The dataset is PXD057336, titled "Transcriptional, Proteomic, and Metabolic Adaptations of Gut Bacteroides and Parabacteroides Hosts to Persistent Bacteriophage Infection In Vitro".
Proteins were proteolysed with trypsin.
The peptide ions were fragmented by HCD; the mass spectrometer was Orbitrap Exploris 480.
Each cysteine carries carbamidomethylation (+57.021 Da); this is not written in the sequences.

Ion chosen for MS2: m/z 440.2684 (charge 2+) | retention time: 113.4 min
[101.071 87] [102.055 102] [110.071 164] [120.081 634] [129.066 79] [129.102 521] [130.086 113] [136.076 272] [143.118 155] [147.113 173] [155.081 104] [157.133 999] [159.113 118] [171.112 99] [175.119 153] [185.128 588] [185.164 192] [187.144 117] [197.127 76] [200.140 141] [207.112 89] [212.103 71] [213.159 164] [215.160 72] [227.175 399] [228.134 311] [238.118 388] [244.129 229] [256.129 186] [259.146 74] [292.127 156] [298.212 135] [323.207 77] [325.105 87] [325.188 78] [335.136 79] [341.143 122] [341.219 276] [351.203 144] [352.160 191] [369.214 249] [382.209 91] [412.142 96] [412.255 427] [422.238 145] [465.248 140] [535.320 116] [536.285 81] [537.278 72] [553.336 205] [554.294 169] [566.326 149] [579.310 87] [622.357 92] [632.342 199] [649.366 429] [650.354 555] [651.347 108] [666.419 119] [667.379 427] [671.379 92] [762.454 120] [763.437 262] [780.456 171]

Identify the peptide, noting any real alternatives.
  VLTSKGFK | 98%

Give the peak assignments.
120.081 = imm. F, 129.102 = y1-H2O, 130.086 = y1-NH3, 147.113 = y1, 185.164 = a2, 213.159 = b2, 325.188 = y6-H2O++, 351.203 = y3, 566.326 = y5, 649.366 = y6-H2O, 650.354 = y6-NH3, 667.379 = y6, 762.454 = y7-H2O, 763.437 = y7-NH3, 780.456 = y7

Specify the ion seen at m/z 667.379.
The peak at m/z 667.379 comes from y6, that is, the last 6 residues (TSKGFK), charge 1+.

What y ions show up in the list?
y1, y3, y5, y6 and y7.

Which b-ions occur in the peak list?
b2.